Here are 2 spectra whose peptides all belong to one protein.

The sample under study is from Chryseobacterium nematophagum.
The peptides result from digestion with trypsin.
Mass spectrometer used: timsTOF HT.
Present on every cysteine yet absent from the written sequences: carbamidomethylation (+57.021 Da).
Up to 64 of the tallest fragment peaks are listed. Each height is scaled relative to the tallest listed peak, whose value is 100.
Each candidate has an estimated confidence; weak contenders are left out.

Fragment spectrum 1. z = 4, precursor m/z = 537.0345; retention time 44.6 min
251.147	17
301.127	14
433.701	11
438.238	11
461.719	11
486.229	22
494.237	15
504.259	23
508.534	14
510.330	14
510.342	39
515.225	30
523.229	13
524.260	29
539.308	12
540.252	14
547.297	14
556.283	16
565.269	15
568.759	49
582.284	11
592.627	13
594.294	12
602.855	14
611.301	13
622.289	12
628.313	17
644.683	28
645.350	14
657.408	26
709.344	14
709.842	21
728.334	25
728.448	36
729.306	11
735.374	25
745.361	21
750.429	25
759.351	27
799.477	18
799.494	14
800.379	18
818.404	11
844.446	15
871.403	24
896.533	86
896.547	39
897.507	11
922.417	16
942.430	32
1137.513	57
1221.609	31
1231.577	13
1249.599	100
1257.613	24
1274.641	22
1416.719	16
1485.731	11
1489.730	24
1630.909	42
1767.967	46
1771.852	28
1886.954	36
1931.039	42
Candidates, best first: {"DVYHLNEAHGLPAAFHLLK": 0.99}
Peaks accounted for:
- b(11), 1249.599
- y(8), 896.533
- b(10)++, 568.759
- y(16), 1767.967
- y(17), 1931.039
- y(15), 1630.909
- y(4), 510.342
- y(6), 728.448
- b(8), 942.430
- a(11), 1221.609
- b(4), 515.225
- int PAAFH, 524.260
- y(5), 657.408
- b(7), 871.403
- b(13)++ isotope, 709.842
- y(7), 799.477
- b(5), 628.313
- int HLNE, 494.237
- b(9)++, 540.252
- b(13)++, 709.344
- b(11)-H2O, 1231.577
- b(15)++, 818.404

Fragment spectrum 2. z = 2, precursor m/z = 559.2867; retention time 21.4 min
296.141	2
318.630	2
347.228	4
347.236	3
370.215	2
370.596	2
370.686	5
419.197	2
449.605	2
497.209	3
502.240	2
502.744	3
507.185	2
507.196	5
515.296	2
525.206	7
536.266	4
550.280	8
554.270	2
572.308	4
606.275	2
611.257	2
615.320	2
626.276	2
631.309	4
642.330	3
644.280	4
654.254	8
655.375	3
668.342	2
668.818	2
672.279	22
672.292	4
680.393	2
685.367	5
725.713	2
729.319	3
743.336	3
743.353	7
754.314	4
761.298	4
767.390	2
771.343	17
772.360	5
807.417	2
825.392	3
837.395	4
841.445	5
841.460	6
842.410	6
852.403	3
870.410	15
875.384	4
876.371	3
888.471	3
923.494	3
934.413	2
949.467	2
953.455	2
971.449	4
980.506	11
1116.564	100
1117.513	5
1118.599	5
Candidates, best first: {"HGENSFVVTK": 0.99}
Peaks accounted for:
- b(6), 672.279
- b(7), 771.343
- b(8), 870.410
- y(9), 980.506
- b(6)-H2O, 654.254
- parent-H2O++, 550.280
- a(7), 743.353
- b(5), 525.206
- b(5)-H2O, 507.196
- b(7)-NH3, 754.314
- b(9), 971.449
- a(6), 644.280
- y(3), 347.228
- y(8), 923.494
- a(5), 497.209
- b(8)-H2O, 852.403
- y(6), 680.393
- b(9)-H2O, 953.455
- a(3), 296.141

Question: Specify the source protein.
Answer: Alpha-glucan family phosphorylase (glgP, A0A3M7TI76).

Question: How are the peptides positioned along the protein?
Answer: DVYHLNEAHGLPAAFHLLK (177-195), HGENSFVVTK (474-483).

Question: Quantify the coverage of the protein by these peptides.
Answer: covered=29; length=554 residues; coverage=5%